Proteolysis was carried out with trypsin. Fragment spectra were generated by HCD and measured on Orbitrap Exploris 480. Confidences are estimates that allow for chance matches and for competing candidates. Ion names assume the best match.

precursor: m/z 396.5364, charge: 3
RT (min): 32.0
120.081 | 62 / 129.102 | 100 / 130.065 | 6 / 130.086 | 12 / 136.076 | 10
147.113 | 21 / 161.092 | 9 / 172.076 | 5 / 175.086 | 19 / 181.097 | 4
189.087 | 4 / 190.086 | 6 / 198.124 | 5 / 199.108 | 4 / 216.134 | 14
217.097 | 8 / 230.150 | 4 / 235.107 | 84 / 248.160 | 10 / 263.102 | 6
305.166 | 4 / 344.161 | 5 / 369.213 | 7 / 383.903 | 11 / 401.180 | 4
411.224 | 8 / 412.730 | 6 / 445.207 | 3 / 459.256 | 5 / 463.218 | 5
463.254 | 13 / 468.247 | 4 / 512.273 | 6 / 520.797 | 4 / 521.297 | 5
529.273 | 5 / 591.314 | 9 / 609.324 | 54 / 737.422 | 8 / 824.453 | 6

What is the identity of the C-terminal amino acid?
K (lysine).

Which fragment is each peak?
120.08 (imm F), 129.10 (y1-H2O), 130.09 (y1-NH3), 136.08 (imm Y), 147.11 (y1), 161.09 (int. TS-CO), 181.10 (int. PT-H2O), 189.09 (int. TS), 198.12 (int. SK-H2O), 199.11 (int. PT), 216.13 (int. SK), 230.15 (y2-H2O), 235.11 (a2), 248.16 (y2), 263.10 (b2), 305.17 (y5(2+)), 369.21 (y6(2+)), 411.22 (y3), 412.73 (y7(2+)), 463.22 (int. PTYT), 463.25 (y8(2+)), 512.27 (y4), 591.31 (y5-H2O), 609.32 (y5), 737.42 (y6), 824.45 (y7)

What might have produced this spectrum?
DFTSKPTYTK
Conf.: 99%
Also possible: none found

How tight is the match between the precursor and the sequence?
m/z (calc) = 396.5363; error = +0.3 ppm.